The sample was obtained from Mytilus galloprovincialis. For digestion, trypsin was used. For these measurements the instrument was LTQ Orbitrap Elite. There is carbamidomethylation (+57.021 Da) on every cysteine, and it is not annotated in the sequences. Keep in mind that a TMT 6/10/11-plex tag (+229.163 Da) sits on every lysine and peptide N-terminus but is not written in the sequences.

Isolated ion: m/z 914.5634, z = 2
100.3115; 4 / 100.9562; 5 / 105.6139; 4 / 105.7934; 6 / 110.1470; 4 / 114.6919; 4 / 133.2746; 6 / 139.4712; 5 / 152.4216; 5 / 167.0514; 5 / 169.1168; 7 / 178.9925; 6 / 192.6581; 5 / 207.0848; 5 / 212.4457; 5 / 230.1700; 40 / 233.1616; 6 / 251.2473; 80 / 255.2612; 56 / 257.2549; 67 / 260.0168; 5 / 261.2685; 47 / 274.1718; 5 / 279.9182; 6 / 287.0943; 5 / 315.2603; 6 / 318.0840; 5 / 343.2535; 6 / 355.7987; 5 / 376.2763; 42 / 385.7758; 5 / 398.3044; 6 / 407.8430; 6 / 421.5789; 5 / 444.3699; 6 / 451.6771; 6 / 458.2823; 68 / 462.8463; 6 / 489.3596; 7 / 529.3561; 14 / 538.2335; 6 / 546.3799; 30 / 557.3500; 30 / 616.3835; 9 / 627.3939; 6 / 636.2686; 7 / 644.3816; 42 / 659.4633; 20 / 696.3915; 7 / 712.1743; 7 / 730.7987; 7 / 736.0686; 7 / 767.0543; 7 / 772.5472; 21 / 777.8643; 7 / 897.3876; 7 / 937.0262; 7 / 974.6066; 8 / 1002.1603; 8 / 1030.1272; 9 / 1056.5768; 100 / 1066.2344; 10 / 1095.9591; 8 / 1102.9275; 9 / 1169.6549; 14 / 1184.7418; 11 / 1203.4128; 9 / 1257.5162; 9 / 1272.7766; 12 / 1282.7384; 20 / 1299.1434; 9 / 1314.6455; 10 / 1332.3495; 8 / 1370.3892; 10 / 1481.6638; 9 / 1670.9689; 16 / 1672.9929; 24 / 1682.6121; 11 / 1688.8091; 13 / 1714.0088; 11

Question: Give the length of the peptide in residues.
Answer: It has 13 residues.

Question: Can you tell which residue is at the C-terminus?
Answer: K, that is, lysine.

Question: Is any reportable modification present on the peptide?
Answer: The answer is no.

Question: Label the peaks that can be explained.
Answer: 376.2763 [y1 +K]; 489.3596 [y2 +I]; 546.3799 [y3 +G]; 659.4633 [y4 +I]; 772.5472 [y5 +I]; 974.6066 [y7 +SD]; 1184.7418 [y9 +PI]; 343.2535 [b1 +L]; 458.2823 [b2 +D]; 557.3500 [b3 +V]; 644.3816 [b4 +S]; 1056.5768 [b8]; 1169.6549 [b9 +I]; 1282.7384 [b10 +I]; 315.2603 [a1]; 529.3561 [a3]; 616.3835 [a4]; 230.1700 [cleaved tag]

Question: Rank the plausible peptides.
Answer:
* LDVSPISDIIGIK, firm

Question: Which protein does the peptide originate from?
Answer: Electron transfer flavoprotein subunit alpha (MGAL_10B018844, A0A8B6GN87), residues 129 to 141.

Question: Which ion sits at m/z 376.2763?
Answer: The annotation at m/z 376.2763 is y1, which stands for the last residue (K), charge 1+.

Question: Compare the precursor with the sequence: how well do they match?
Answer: Calculation gives m/z 914.5634, hence an error of 0.0 ppm.

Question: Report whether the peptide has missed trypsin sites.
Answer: There are none.